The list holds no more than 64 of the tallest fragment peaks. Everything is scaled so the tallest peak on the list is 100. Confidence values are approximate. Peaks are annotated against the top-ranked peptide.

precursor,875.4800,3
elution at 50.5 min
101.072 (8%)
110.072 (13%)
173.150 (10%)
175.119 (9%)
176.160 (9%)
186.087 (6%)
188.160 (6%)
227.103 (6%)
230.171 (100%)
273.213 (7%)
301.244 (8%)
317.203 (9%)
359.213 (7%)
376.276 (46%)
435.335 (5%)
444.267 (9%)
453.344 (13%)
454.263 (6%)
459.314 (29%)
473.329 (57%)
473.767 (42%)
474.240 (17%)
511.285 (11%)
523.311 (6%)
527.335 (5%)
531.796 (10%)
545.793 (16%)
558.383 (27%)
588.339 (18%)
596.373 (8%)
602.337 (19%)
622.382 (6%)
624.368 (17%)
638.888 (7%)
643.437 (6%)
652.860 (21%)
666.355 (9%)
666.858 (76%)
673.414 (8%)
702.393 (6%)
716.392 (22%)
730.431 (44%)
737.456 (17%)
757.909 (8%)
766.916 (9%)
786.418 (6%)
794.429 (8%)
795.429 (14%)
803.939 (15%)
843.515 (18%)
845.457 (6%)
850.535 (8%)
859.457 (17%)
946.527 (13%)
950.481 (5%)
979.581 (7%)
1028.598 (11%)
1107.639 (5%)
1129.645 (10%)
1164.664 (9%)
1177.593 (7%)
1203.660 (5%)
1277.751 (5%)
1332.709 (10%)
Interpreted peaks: {"y1": 376.28, "y2": 523.31, "y3": 622.38, "y5": 794.43, "y6^2": 454.26, "b1": 359.21, "b2": 474.24, "b4": 946.53, "b4^2": 473.77, "b6^2": 545.79, "b7": 1203.66, "b7^2": 602.34, "b8": 1332.71, "b8^2": 666.86, "b9^2": 716.39, "b10^2": 766.92, "b11^2": 795.43, "b12^2": 859.46, "y2-64": 459.31, "y3-64": 558.38, "y4-64": 673.41, "y5-64": 730.43, "y6-64": 843.52, "y8-64": 1028.60, "y9-64": 1129.65, "b10-18^2": 757.91, "b11-18^2": 786.42, "imm. Q": 101.07, "whole tag": 230.17}
Shortlist:
- [TMT6plex]-EDK[TMT6plex]DGSLEVTGQLGDVM[Oxidation]K[TMT6plex]: 99%
Precursor mass error: +7.6 ppm
Explained intensity: 62%
Bond coverage: 14 of 17
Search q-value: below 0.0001
Protein: Lon protease homolog, mitochondrial (Lonp1, Q8CGK3)
Protein positions: 783-800
Precursor neutral mass: 2623.418 Da
Order not shown by the fragments: K3-D4, G5-S6, G14-D15
Probable second peptide in the scan: [TMT6plex]-SHGLLIEQGIPK[TMT6plex] (2+, m/z 875.54): y2 473.33, b3 511.29, b4 624.37, y4 643.44, b5 737.46, b6 850.54, b7 979.58, b8 1107.64, b9 1164.66, b10 1277.75

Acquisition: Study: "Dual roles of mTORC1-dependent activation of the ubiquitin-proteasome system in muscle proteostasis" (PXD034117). The sample originates from Mus musculus. Recorded for this sample: material: skeletal muscle. The digest was prepared with trypsin. Spectra were acquired on Q Exactive HF.